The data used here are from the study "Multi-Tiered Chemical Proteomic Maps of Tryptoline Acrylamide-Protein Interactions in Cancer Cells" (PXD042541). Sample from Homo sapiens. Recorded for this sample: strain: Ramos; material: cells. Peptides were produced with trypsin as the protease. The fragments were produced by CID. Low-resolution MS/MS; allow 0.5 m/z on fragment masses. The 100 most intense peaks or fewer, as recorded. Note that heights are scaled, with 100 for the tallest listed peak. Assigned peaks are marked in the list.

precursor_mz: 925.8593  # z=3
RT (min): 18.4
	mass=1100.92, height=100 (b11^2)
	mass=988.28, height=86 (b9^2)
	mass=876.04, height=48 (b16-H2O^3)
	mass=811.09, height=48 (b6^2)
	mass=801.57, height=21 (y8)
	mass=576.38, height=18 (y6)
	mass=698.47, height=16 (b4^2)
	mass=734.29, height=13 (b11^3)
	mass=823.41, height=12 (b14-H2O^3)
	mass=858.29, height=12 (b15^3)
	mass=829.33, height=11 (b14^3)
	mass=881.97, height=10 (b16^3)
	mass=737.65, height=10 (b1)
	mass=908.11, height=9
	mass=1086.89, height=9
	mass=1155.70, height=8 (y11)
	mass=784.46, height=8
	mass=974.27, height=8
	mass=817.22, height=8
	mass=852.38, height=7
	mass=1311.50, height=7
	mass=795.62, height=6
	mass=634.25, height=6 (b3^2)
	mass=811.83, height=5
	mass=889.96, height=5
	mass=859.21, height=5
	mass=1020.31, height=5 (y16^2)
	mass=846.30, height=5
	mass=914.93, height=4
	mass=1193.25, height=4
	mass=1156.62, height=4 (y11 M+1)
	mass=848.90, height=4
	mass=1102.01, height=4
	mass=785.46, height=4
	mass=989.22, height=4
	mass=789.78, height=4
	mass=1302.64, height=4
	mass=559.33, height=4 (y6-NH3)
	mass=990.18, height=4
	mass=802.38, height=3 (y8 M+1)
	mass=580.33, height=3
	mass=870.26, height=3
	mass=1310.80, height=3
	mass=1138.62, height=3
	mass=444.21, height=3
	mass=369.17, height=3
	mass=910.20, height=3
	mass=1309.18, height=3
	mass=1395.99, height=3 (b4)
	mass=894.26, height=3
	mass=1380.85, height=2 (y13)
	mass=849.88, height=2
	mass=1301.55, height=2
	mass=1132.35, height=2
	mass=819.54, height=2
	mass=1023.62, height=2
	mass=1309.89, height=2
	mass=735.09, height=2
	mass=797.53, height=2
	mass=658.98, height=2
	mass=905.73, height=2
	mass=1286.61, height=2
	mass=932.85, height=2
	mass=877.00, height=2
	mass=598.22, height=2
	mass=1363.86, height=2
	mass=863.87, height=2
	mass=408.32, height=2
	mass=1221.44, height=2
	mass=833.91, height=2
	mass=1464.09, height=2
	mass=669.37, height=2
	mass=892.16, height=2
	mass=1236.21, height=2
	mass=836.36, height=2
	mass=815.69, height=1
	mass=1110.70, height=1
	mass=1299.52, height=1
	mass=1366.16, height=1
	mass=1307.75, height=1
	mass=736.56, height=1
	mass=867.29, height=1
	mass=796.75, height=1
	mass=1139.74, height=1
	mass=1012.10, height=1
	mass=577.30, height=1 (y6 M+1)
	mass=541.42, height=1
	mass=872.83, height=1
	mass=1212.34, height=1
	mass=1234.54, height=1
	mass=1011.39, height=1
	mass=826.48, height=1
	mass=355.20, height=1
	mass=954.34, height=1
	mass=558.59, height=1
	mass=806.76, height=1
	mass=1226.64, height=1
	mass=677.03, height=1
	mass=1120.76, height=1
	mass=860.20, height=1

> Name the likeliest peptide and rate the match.
1. [TMTpro]-K[TMTpro]PK[TMTpro]EPQPEQPQPSTSAN - 99%

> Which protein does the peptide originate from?
ATP-dependent RNA helicase DDX24 (DDX24, Q9GZR7), residues 843 to 859.

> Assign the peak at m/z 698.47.
m/z 698.47 is labelled b4^2, which refers to the first 4 residues (KPKE), charge 2+.